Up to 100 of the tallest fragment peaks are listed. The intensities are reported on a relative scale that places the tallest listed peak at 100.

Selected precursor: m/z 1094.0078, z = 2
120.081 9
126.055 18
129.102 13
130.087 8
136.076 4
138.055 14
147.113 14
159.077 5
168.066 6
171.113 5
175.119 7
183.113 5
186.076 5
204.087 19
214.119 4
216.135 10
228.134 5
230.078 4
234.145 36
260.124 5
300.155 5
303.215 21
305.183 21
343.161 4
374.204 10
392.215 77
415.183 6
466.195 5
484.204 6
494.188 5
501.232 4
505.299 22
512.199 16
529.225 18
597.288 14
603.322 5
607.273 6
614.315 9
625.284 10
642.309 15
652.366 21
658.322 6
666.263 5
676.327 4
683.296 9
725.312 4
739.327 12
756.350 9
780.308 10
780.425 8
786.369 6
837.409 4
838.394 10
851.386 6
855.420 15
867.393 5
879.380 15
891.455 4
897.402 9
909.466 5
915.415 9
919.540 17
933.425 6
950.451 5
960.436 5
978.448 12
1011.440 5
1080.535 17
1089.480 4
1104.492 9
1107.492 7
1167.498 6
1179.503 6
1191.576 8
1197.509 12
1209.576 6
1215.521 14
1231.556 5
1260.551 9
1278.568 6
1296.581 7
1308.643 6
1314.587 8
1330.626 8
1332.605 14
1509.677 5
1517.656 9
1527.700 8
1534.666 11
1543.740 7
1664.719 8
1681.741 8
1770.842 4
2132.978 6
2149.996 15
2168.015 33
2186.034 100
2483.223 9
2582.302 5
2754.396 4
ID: unidentified
Observed mass: 2186.001 Da

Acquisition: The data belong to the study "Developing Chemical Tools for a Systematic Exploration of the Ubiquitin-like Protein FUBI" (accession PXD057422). The sample originates from Homo sapiens. Recorded for this sample: strain: HEK293T; material: cell lysate pulldown; extract: neutravidin affinity pulldown. The digesting enzyme was trypsin. Data were collected on Orbitrap Exploris 480. Fragment m/z values are singly charged equivalents where a charge could be assigned, and as recorded otherwise.